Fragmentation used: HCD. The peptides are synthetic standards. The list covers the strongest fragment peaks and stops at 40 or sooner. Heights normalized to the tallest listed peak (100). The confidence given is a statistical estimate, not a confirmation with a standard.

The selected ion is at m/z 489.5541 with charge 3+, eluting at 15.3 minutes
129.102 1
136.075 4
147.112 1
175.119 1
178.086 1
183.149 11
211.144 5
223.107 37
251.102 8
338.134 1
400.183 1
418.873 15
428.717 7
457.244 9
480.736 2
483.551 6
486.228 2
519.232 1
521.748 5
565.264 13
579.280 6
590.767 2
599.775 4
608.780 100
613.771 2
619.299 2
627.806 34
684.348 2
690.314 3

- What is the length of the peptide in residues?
  The peptide is 13 residues long.

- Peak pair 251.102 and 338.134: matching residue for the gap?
  A difference of 87.032 is observed; it matches serine (S), residue mass 87.032.

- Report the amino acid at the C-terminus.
  Arginine, written R.

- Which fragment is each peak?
  m/z 175.119: y1 +R
m/z 428.717: y7^2+
m/z 486.228: y8^2+ +D
m/z 521.748: y9^2+ +A
m/z 565.264: y10^2+ +S
m/z 608.780: y11^2+ +S
m/z 690.314: y12^2+ +Y
m/z 251.102: b2 +SY
m/z 338.134: b3 +S
m/z 599.775: y11-18^2+
m/z 223.107: a2
m/z 483.551: precursor-18^3+
m/z 136.075: Y immonium

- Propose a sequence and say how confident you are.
  SYSSADSYSSTRR (firm, 99%)

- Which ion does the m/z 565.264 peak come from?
  That peak, m/z 565.264, is y10^2+: the last 10 residues (SADSYSSTRR), charge 2+.

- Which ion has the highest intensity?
  The signal at m/z 608.780 corresponds to y11^2+, namely the last 11 residues (SSADSYSSTRR), charge 2+.

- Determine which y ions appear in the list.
  y1, y7, y8, y9, y10, y11 and y12.